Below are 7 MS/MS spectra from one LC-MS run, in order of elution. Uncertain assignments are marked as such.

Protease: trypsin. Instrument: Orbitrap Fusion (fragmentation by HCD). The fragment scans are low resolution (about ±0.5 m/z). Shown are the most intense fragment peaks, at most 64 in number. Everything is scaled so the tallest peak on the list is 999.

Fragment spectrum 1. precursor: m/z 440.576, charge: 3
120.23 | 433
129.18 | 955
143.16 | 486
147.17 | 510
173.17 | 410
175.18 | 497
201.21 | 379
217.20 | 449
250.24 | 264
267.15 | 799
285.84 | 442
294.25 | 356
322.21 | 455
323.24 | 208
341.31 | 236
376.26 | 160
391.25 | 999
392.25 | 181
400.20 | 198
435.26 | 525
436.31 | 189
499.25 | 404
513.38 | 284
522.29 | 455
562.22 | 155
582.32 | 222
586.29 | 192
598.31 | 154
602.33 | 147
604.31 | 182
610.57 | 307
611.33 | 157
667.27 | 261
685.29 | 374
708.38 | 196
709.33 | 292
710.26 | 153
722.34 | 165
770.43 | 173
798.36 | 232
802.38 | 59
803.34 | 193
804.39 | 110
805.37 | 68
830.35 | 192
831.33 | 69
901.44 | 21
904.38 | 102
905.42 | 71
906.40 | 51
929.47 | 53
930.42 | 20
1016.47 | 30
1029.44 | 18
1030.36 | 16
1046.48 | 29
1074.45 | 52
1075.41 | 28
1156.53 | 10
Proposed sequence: VQRDVSIMPFK
Match probability: 99%
Other possibilities: n/a
Explained intensity: 43%
Neutral mass: 1318.706 Da
Explained peaks:
ion	m/z
imm F	120.23
y(1)-H2O	129.18
y(1)	147.17
b(4) 2+	250.24
y(2)	294.25
y(3)	391.25
y(3) isotope	392.25
b(7) 2+	400.20
b(4)	499.25
y(4)	522.29
b(5)	598.31
y(10) 2+	610.57
b(6)-H2O	667.27
b(6)	685.29
y(6)	722.34
b(7)	798.36
b(8)	929.47
b(8) isotope	930.42

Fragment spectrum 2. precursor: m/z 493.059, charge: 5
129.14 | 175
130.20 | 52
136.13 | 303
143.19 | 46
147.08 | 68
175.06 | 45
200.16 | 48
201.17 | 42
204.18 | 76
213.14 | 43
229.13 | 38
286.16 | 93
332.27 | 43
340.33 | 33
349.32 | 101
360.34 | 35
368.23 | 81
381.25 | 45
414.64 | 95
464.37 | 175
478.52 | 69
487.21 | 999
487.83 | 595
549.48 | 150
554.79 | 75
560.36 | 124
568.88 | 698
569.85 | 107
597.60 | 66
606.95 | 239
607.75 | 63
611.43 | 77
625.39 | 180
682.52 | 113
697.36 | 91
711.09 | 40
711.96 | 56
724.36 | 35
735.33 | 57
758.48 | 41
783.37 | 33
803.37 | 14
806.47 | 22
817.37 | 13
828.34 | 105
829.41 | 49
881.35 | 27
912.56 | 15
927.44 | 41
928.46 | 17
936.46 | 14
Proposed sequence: [Acetyl]-RDATFKPDYLDGLVMHVEKGK
Match probability: 55%
Other possibilities: RDATFK[Acetyl]PDYLDGLVMHVEKGK 15%
The site of the modification is ambiguous.
Neutral mass: 2460.259 Da
Explained peaks, assuming the first:
ion	m/z
y(1)-H2O	129.14
imm Y	136.13
y(1)	147.08
y(2)	204.18
a(2)	286.16
y(3)	332.27
y(6) 2+	349.32
b(3)-NH3	368.23
b(6) 2+	381.25
y(7) 2+	414.64
y(8) 2+	464.37
b(8) 2+	487.21
y(10) 2+	549.48
y(5)	560.36
b(9) 2+	568.88
y(11) 2+	606.95
b(10) 2+	625.39
y(6)	697.36
y(7)	828.34
y(7) isotope	829.41
y(8)	927.44
y(8) isotope	928.46

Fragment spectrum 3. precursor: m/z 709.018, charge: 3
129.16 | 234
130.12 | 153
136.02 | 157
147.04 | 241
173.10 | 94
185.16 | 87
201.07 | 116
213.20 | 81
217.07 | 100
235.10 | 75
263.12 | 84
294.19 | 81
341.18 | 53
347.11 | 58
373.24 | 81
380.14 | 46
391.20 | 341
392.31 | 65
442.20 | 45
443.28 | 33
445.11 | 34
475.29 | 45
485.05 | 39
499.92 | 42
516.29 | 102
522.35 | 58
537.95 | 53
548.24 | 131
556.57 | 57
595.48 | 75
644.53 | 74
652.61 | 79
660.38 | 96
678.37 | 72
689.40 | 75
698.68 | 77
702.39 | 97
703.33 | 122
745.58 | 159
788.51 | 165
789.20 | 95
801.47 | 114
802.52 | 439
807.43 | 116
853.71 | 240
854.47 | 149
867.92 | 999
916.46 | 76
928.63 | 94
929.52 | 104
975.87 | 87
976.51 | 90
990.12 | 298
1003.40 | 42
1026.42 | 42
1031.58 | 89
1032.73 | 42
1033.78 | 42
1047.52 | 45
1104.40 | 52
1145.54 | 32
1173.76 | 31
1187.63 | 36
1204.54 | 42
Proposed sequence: RFQ[Deamidated]DEEVQRDVSIMPFK
Match probability: 95%
Other possibilities: n/a
Explained intensity: 49%
Neutral mass: 2124.032 Da
Explained peaks:
ion	m/z
a(1) or y(1)-H2O	129.16
y(1)	147.04
b(3) 2+	217.07
y(2)	294.19
y(3)-H2O	373.24
y(3)	391.20
y(3) isotope	392.31
y(4)	522.35
y(9)-H2O 2+	537.95
b(4)	548.24
b(9) 2+	595.48
b(11) 2+	702.39
precursor-H2O 3+	703.33
b(6)-NH3 or y(13) 2+	789.20
b(13) 2+	802.52
b(14) 2+	867.92
b(15) 2+	916.46
b(16) 2+	990.12

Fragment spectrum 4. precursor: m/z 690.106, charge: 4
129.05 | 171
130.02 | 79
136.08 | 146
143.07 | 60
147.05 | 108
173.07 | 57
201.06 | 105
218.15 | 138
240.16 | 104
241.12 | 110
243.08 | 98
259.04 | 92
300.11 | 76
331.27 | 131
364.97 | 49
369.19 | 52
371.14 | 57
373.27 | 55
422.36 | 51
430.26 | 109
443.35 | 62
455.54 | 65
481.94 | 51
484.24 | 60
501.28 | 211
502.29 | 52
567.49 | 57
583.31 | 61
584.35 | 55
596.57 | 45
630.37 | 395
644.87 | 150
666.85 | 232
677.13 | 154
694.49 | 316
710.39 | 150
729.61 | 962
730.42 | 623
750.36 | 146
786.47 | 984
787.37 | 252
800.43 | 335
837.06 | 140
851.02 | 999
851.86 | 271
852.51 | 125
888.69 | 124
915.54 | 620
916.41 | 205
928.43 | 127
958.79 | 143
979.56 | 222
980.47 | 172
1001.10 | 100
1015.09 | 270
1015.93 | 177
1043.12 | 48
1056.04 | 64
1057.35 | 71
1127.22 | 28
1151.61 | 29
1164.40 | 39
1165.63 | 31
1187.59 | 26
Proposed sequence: [Acetyl]-NKELMDNMRNVALEEQAVEAVLAK
Match probability: 35%
Other possibilities: n/a
Neutral mass: 2756.395 Da
Explained peaks:
ion	m/z
a(1) or y(1)-H2O	129.05
b(2) 2+	143.07
y(1)	147.05
y(2)-NH3	201.06
y(2)	218.15
y(3)	331.27
y(4)	430.26
y(5)-NH3	484.24
y(5)	501.28
y(5) isotope	502.29
y(6)	630.37
b(10) 2+	644.87
b(17) 3+ or y(13)-H2O 2+	677.13
b(11) 2+	694.49
y(7)	729.61
b(13) 2+	786.47
y(8)	800.43
b(14) 2+	851.02
b(15) 2+	915.54
y(9)	928.43
b(16) 2+	979.56
b(17) 2+	1015.09

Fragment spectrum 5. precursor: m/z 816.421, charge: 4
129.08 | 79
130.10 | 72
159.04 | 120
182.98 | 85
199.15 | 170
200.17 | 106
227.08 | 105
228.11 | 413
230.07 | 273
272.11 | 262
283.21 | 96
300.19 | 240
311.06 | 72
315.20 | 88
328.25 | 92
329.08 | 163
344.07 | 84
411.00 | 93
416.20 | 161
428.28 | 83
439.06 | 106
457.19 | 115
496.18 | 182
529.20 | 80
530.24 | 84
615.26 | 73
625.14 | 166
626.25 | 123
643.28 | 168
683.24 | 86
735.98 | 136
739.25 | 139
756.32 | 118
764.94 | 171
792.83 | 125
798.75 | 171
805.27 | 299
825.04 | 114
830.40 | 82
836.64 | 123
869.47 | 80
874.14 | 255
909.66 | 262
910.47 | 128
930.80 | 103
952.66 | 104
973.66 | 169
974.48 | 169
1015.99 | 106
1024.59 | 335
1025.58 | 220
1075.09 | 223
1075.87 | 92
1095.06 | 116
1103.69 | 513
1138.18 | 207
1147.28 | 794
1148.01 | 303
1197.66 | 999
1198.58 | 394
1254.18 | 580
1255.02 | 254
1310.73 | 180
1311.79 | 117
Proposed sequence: not identified
Neutral mass: 3261.655 Da

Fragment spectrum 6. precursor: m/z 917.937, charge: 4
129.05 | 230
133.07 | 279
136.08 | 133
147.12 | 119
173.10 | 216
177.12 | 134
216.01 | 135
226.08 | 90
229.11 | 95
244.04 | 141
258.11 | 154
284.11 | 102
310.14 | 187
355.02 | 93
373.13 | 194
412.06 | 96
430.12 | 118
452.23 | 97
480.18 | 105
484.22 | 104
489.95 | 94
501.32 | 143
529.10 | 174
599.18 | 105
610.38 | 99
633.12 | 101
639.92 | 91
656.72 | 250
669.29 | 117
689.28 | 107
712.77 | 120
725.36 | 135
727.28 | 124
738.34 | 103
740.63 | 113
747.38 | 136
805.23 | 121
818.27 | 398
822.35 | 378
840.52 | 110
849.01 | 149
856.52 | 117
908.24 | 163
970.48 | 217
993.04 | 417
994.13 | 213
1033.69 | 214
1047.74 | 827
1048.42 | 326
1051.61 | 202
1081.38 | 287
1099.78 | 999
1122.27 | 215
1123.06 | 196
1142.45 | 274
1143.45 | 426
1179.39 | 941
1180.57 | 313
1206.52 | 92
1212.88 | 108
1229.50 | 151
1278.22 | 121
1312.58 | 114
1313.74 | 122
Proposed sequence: N[Deamidated]GAEGVGLYRTEFLFMDRDALPTEEEQFAAYK
Match probability: 98%
Other possibilities: n/a
Explained intensity: 43%
Neutral mass: 3667.719 Da
Explained peaks:
ion	m/z
y(1)-H2O	129.05
imm Y	136.08
y(1)	147.12
b(2)	173.10
a(3)	216.01
b(3)-H2O	226.08
b(3)	244.04
y(2)	310.14
b(4)-H2O	355.02
b(4)	373.13
b(5)-H2O	412.06
b(5)	430.12
y(4)	452.23
b(6)	529.10
y(5)	599.18
y(6)	727.28
y(7)	856.52
y(26) 3+	1047.74
y(18) 2+	1081.38
y(28) 3+	1099.78
b(21) 2+	1179.39
b(23) 2+	1278.22
y(11)	1312.58

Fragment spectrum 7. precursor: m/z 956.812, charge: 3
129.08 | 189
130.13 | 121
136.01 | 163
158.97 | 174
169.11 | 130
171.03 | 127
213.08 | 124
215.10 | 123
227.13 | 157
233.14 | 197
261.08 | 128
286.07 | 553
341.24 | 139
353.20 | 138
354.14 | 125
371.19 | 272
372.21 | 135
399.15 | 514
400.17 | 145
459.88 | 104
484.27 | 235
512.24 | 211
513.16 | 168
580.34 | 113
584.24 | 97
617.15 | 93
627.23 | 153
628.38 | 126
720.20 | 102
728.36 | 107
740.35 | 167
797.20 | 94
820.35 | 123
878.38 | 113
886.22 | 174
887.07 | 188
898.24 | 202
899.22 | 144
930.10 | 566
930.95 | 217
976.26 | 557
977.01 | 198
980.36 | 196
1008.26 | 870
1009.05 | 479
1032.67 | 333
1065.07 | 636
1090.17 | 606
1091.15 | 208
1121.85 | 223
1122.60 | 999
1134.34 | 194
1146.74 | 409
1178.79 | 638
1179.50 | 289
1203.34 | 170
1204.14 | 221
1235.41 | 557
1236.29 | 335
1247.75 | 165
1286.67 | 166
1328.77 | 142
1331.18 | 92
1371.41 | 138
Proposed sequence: IDGILLDLGVSSPQ[Deamidated]LDDAERGFSFM[Oxidation]R
Match probability: 50%
Other possibilities: IDGILLDLGVSSPQLDDAERGFSFM[Oxidation]R at M+1 10%
The 1 Da shift has two readings: isotope or deamidation.
Neutral mass: 2867.414 Da
Explained peaks, assuming the first:
ion	m/z
b(3)	286.07
b(4)	399.15
b(4) isotope	400.17
a(5)	484.27
b(5)	512.24
b(7)	740.35
y(15) 2+	887.07
y(16) 2+	930.10
b(19) 2+	977.01
y(17) 2+	980.36
y(18) 2+	1008.26
y(19) 2+	1065.07
y(20) 2+	1122.60
y(21) 2+	1178.79
y(22) 2+	1235.41